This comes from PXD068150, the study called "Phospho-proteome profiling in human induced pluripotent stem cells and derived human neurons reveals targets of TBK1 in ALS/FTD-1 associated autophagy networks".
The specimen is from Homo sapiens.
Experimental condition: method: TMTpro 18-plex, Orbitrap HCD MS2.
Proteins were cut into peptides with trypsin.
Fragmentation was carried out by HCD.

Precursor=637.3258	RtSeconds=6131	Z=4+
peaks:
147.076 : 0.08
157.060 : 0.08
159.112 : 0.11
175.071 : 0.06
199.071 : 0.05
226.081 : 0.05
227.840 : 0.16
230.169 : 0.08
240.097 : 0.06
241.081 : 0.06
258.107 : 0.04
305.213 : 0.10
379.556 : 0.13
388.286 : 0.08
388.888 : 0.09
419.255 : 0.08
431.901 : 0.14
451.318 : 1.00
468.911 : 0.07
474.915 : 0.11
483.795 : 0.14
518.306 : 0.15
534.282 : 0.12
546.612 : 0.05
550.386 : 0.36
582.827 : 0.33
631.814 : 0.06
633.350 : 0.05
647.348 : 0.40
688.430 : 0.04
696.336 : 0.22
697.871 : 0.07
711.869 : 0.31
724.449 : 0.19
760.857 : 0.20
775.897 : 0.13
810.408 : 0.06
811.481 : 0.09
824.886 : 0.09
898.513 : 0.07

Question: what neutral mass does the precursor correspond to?
Computed: 2545.274 Da. Method: (m/z − 1.00728) × 4.

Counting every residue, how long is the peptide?
Its length is 14 residues.

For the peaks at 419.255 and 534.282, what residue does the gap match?
The step is 115.027; aspartate (D) has residue mass 115.027 and matches it.

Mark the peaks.
451.32 -> y1 +K(+304.21) | 550.39 -> y2 +V | 724.45 -> y4 +SS | 811.48 -> y5 +S | 898.51 -> y6 +S | 419.26 -> b1 +(+304.21)-N | 534.28 -> b2 +D | 483.80 -> b3++ +K(+304.21) | 631.81 -> b5++ +S(+79.97)E | 696.34 -> b6++ +E | 760.86 -> b7++ +E | 824.89 -> b8++ +Q | 518.31 -> b4-H3PO4++ | 582.83 -> b5-H3PO4++ | 647.35 -> b6-H3PO4++ | 711.87 -> b7-H3PO4++ | 775.90 -> b8-H3PO4++ | 147.08 -> internal SS-CO | 157.06 -> internal SS-H2O | 175.07 -> internal SS | 240.10 -> internal EQ-H2O | 258.11 -> internal EQ | 305.21 -> tag ion

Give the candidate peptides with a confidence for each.
(+304.21)-NDK(+304.21)S(+79.97)EEEQSSSSVK(+304.21) [0.99]

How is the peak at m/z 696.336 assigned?
m/z 696.336 corresponds to b6++, i.e. the first 6 residues (NDKSEE), charge 2+.

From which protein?
Heterogeneous nuclear ribonucleoproteins C1/C2 (HNRNPC, P07910), residues 230 to 243.

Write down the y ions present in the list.
y1, y2, y4, y5 and y6.